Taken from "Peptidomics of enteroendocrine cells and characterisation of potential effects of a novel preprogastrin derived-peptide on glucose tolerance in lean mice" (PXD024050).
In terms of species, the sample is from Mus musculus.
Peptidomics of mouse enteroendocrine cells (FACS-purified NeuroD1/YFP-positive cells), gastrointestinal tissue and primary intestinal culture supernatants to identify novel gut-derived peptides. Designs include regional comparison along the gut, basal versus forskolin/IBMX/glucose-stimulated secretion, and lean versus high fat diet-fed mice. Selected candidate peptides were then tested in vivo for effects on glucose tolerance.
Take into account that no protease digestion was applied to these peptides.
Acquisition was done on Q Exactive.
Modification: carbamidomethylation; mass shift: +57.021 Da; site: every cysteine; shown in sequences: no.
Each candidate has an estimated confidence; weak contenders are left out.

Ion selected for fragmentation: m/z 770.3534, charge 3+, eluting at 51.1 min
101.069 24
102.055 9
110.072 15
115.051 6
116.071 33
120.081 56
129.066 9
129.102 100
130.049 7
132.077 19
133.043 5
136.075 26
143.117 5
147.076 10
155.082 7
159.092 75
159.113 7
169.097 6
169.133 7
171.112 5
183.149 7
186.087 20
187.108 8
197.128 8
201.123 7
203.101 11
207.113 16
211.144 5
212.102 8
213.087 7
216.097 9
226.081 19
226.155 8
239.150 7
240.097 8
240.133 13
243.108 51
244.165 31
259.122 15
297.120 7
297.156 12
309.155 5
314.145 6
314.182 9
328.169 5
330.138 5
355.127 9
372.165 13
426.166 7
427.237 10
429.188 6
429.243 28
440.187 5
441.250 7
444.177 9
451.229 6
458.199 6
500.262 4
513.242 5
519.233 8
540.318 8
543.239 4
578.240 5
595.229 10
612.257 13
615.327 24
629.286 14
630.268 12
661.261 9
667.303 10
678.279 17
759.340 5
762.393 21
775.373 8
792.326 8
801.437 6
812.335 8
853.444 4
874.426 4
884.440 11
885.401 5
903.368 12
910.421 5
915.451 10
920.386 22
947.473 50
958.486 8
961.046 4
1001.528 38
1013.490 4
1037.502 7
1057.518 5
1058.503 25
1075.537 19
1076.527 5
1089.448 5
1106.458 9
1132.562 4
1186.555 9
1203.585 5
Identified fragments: immonium Q at 101.069, y1 at 116.071, immonium F at 120.081, immonium Y at 136.075, immonium W at 159.092, int(QG) at 186.087, int(QS) at 216.097, b2-17 at 226.081, y2-18 at 226.155, b2 at 243.108, y2 at 244.165, int(QQG) at 314.145, int(GQK) at 314.182, b3 at 330.138, int(WGQ) at 372.165, int(NQW) at 429.188, y4 at 429.243, b4-18 at 440.187, b4 at 458.199, int(WGQK) at 500.262, int(GQFW) at 519.233, y5 at 615.327, b6-17 at 661.261, b6 at 678.279, y6 at 762.393, b7 at 792.326, b8-17 at 903.368, b8 at 920.386, y8 at 947.473, y9-17 at 1058.503, y9 at 1075.537, b9-17 at 1089.448, b9 at 1106.458, y10-17 at 1186.555, y10 at 1203.585
Leading candidate: NQSQGYNQWQQGQFWGQKP, 0.99
Mods: none | Chemical formula: C103H141N31O31 | Calculated mass: 2308.0410 Da | Error: -1.1 ppm | Share of listed intensity explained: 51% | Bond coverage: 14 of 18 | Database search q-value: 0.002 | From protein: Heterogeneous nuclear ribonucleoprotein U (Hnrnpu, Q8VEK3) | Location: 772-790 | Species: Mus musculus